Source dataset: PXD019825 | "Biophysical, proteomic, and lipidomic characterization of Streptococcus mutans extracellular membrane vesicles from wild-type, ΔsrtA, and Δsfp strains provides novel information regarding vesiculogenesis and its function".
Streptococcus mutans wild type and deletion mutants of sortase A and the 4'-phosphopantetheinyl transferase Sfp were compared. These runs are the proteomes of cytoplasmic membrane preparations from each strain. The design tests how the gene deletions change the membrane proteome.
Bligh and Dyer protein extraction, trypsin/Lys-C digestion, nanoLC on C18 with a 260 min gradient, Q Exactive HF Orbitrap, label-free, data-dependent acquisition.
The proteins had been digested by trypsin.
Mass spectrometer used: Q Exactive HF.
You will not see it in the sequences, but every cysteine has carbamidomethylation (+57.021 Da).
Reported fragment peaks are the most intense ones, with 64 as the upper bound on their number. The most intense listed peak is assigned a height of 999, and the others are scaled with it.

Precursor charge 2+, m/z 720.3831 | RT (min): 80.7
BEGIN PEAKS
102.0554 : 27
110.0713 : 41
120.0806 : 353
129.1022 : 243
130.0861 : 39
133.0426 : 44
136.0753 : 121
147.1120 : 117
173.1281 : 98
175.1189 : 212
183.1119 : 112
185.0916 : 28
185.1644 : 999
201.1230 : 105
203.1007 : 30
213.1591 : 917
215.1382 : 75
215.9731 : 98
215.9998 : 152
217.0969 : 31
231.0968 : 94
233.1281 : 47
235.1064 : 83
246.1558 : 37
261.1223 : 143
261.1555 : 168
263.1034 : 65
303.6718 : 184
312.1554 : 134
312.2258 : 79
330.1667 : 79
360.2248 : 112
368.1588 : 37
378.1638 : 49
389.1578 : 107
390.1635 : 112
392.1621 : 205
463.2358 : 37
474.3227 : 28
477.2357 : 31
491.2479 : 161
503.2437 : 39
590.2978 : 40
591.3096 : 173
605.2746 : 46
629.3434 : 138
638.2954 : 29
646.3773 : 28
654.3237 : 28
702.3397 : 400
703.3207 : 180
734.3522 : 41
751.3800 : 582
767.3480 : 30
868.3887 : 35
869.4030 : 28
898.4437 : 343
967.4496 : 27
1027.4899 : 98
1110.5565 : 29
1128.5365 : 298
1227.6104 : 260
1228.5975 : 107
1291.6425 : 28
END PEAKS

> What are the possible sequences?
IVVTEFPYMVNK - firm

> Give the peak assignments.
185.1644 = a2; 213.1591 = b2; 751.3800 = y6; 120.0806 = imm. F; 898.4437 = y7; 1128.5365 = y9; 1227.6104 = y10; 129.1022 = y1-H2O; 392.1621 = PYM internal; 261.1555 = y2; 261.1223 = PY internal; 312.1554 = VTE-H2O internal; 136.0753 = imm. Y; 147.1120 = y1; 183.1119 = VT-H2O internal; 360.2248 = y3; 201.1230 = VT internal; 1027.4899 = y8; 173.1281 = VT-CO internal; 231.0968 = TE internal; 312.2258 = b3; 330.1667 = VTE internal; 378.1638 = TEF internal; 233.1281 = PY-CO internal; 605.2746 = PYMVN internal; 734.3522 = y6-NH3; 130.0861 = y1-NH3; 477.2357 = VTEF internal; 203.1007 = TE-CO internal; 654.3237 = y5; 102.0554 = imm. E

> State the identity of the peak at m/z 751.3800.
Ion: y6. m/z: 751.3800. Corresponds to the last 6 residues (PYMVNK), charge 1+.

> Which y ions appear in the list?
y1, y2, y3, y5, y6, y7, y8, y9 and y10.

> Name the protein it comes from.
DNA gyrase subunit A (gyrA, A0A0D6A8N6), residues 261 to 272.